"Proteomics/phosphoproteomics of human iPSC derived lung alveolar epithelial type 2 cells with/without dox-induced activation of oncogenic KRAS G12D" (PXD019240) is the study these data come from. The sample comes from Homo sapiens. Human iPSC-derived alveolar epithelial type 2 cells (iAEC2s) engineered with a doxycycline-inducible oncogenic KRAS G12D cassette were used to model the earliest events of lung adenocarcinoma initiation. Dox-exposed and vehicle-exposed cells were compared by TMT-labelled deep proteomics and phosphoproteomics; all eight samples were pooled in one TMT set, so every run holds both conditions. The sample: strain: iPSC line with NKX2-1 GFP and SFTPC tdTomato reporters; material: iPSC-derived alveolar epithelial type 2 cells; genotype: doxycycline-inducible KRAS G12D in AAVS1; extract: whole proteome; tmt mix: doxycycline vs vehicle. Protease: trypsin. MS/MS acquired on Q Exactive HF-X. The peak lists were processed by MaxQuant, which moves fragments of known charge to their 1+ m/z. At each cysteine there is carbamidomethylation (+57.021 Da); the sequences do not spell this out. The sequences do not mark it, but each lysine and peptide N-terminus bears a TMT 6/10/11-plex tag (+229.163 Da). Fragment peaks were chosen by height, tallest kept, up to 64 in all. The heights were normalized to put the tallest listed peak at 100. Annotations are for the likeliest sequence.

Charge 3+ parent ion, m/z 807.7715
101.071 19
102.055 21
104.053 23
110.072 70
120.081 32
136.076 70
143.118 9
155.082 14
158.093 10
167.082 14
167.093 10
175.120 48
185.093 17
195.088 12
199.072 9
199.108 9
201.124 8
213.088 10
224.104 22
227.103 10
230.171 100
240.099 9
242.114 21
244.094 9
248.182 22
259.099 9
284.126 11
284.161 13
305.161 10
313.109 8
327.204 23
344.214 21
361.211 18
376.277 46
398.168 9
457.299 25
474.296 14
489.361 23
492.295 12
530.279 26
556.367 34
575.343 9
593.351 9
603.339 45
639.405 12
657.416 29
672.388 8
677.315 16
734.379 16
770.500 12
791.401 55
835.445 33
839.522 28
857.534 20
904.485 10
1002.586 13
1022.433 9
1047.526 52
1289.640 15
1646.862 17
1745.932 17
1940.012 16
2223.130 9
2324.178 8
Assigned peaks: immonium Q at 101.071 | immonium Y at 136.076 | y1-NH3 at 158.093 | y1 at 175.120 | internal PSG-H2O at 224.104 | intact tag at 230.171 | internal PSG at 242.114 | b1 at 344.214 | internal PDGQ at 398.168 | b2 at 457.299 | b3 at 556.367 | b4-H2O at 639.405 | b4 at 657.416 | b5 at 770.500 | y7 at 835.445 | b6-H2O at 839.522 | b6 at 857.534 | b7-H2O at 1002.586 | y9 at 1047.526
Best match: NLVTISYPSGIPDGQLQAYR [0.90]
Theoretical neutral mass: 2420.2903 Da
Error: +1.0 ppm
Share of listed intensity explained: 43%
Backbone bonds with an ion: 9 of 19
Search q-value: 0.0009
Organism: Homo sapiens
Observed mass: 2420.293 Da